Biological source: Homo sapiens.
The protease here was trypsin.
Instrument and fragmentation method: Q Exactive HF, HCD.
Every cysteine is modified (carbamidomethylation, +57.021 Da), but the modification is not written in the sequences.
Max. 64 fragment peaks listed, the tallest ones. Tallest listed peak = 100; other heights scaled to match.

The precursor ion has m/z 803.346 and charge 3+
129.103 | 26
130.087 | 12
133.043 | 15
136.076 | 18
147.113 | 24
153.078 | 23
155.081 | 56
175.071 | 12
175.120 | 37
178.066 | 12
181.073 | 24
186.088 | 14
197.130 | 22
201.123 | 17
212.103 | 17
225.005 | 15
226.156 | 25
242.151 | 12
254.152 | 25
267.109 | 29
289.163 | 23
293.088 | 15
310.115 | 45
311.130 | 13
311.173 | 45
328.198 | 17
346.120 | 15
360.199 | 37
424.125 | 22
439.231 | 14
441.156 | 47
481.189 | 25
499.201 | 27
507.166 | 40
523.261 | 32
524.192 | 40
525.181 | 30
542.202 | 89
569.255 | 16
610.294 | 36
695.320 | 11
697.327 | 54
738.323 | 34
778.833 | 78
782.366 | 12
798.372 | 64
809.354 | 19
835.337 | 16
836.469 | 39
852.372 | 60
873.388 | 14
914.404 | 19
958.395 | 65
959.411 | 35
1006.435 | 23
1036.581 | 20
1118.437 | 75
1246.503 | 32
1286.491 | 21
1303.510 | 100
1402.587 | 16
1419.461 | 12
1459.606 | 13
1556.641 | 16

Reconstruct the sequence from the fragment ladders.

Precursor m/z = 803.346, charge = 3+, neutral mass = 2407.016 Da.

From a start of water plus a proton (19.018), the y ions read from the C-terminal end:
y1 175.120: +156.102 = R
y2 289.163: +114.043 = N
y3 360.199: +71.036 = A
y4 523.261: +163.062 = Y
y5 610.294: +87.033 = S
y6 697.327: +87.033 = S
y7 798.372: +101.045 = T
y8 958.395: +160.023 = C(+57.02)
y9 1118.437: +160.042 = C(+57.02)
y10 1246.503: +128.066 = Q
y11 1303.510: +57.007 = G
y12 1402.587: +99.077 = V
y13 1459.606: +57.019 = G
y14 1556.641: +97.035 = P
Beyond the last y ion, up to the whole peptide (MH+): 851.38 = residues left unassigned

Reading from the N-terminal end, the b series starts at a proton (1.007):
b1 181.073: +180.066 = H with the terminal +43.01
b2 310.115: +129.042 = E
b3 441.156: +131.041 = M
b4 542.202: +101.046 = T
b6 738.323: +196.121 = a gap that could be P + V
b7 852.372: +114.049 = N
b9 1006.435: +154.063 = a gap that could be G + P

Combined: [+43.0058]-HEMT<196.121>NPGVGQCCTSSYANR. These steps give only the mass of each gap.

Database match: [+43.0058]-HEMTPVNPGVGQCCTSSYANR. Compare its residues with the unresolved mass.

PV weighs 196.121, for the gap of 196.121.
Peptide mass: 2407.010 Da (calculated).

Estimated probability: 0.90
Identified fragments: [(1303.510, "y11"), (542.202, "b4"), (778.833, "y14^2"), (1118.437, "y9"), (958.395, "y8"), (798.372, "y7"), (852.372, "b7"), (155.081, "int PG"), (697.327, "y6"), (441.156, "b3"), (310.115, "b2"), (311.173, "int PVN"), (524.192, "b4-18"), (360.199, "y3"), (175.120, "y1"), (610.294, "y5"), (738.323, "b6"), (523.261, "y4"), (1246.503, "y10"), (254.152, "int PGV"), (181.073, "b1"), (289.163, "y2"), (1006.435, "b9"), (153.078, "a1"), (197.130, "int PV"), (1286.491, "y11-17"), (136.076, "immonium Y"), (212.103, "int NP"), (1402.587, "y12"), (835.337, "b7-17"), (1556.641, "y14"), (133.043, "immonium C(cam)"), (346.120, "int GQC"), (439.231, "int PGVGQ"), (186.088, "int GQ"), (311.130, "b5-18^2"), (1459.606, "y13"), (175.071, "int SS")]